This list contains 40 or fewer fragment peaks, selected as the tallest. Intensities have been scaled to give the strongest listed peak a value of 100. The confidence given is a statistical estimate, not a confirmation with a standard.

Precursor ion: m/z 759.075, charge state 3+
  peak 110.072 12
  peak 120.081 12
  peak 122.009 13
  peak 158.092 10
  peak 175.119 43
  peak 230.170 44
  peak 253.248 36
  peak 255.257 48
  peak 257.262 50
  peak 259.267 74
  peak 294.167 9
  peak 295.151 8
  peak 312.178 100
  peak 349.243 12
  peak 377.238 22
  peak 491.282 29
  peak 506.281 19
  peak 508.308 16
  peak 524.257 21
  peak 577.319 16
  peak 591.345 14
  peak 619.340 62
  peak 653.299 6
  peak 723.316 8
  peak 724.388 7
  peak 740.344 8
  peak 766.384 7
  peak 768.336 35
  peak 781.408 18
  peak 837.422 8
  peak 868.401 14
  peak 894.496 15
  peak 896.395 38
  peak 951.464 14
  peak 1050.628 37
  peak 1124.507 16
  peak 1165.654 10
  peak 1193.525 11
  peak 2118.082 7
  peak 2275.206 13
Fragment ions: 175.119 = y1+ +R, 1050.628 = y6+, 1165.654 = y7+ +N[Deamidated], 377.238 = b1+ +[TMT6plex]-F, 506.281 = b2+ +E, 577.319 = b3+ +A, 724.388 = b4+ +F, 781.408 = b5+ +G, 894.496 = b6+ +L, 158.092 = y1-NH3+, 349.243 = a1+, 2275.206 = precursor+, 120.081 = immonium F, 230.170 = intact tag
Proposed sequence: [TMT6plex]-FEAFGLSEN[Deamidated]K[TMT6plex]NQYLR, probable
Mods: a TMT 6/10/11-plex tag on the N-terminus, deamidation on N9 and a TMT 6/10/11-plex tag on K10; Elemental formula: C98[13C]8H161N23[15N]2O30; Theoretical neutral mass: 2274.2050 Da; Intensity explained: 29%; Cleavages seen: 9 of 14; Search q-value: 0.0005

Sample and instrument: The sample is from Lathyrus oleraceus subsp. oleraceus. Sample details: material: seed protein isolate. The protease here was trypsin. MS used: Q Exactive.